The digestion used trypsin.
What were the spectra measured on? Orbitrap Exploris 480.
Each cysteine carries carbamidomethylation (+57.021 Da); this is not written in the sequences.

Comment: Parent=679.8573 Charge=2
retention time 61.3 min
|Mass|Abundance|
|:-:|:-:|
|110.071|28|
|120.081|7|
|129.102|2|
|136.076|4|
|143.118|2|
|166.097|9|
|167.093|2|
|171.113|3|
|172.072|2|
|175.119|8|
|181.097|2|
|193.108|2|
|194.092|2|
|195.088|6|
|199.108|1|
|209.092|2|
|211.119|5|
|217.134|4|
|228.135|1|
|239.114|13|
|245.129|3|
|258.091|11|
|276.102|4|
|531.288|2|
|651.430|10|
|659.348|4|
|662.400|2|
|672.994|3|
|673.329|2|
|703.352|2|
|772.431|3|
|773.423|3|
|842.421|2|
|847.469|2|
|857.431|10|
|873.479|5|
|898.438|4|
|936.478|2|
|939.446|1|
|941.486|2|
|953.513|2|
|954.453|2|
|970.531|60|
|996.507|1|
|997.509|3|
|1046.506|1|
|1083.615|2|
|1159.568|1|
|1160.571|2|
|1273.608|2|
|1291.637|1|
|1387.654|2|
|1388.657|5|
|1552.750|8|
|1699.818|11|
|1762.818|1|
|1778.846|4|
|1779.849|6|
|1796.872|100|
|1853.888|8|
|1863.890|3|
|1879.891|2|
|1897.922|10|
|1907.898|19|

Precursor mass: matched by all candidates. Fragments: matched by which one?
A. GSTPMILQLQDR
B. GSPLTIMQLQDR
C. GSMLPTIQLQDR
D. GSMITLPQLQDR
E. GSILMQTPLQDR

C; GSMLPTIQLQDR. Series b and y, matched ions: 4 for A, 3 for B, 8 for C, 6 for D and 3 for E.

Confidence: confident
Fragment ions:
175.119  y1
258.091  b3-H2O
276.102  b3
531.288  y4
659.348  y5
772.431  y6
873.479  y7
953.513  y8-NH3
970.531  y8
1083.615  y9